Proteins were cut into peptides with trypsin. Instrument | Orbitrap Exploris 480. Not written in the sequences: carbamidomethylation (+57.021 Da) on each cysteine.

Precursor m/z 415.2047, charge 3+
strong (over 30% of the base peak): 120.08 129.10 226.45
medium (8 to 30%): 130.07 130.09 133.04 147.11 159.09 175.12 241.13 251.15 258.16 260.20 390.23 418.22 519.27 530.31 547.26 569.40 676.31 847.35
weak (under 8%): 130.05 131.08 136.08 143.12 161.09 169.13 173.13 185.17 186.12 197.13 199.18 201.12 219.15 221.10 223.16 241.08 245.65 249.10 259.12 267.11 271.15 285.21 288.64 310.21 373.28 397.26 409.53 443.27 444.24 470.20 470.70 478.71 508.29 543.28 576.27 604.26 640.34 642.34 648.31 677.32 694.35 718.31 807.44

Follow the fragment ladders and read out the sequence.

The neutral mass calculated from the precursor m/z 415.2047 and charge 3+ is 1242.592 Da.

From a start of water plus a proton (19.018), the y ions read from the C-terminal end:
y1 147.11: +128.09 = K
y2 260.20: +113.09 = L/I
y3 397.26: +137.06 = H
y5 640.34: +243.08 = a gap that could be D + Q, or E + N
Delta (MH+ - last y): 603.26 = residues not identified by this step

Starting from a proton (1.007), the b series reads from the N-terminus:
b2 258.16: +257.15 = a gap that could be E + K, or R + T
b3 444.24: +186.08 = W
b4 604.26: +160.02 = C(+57.02)
b5 718.31: +114.05 = N
b6 847.35: +129.04 = E
Gap between the last b ion and the whole peptide (MH+, less water): 378.24 = residues not identified by this step

Partial sequence: [257.15 Da]WCNEHLK. Any L could be I.

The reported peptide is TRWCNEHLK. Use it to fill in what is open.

257.15 Da is TR, whose residues add up to 257.149.
Whole peptide: calculated 1242.593 Da, measured 1242.592.

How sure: 99%
Labelled peaks:
mz,ion
129.10,y1-H2O
130.09,y1-NH3
133.04,imm(C(cam))
147.11,y1
159.09,imm(W)
241.13,b2-NH3
258.16,b2
260.20,y2
397.26,y3
409.53,prec-NH3³⁺
444.24,b3
508.29,y4-H2O
576.27,a4
604.26,b4
640.34,y5
718.31,b5
847.35,b6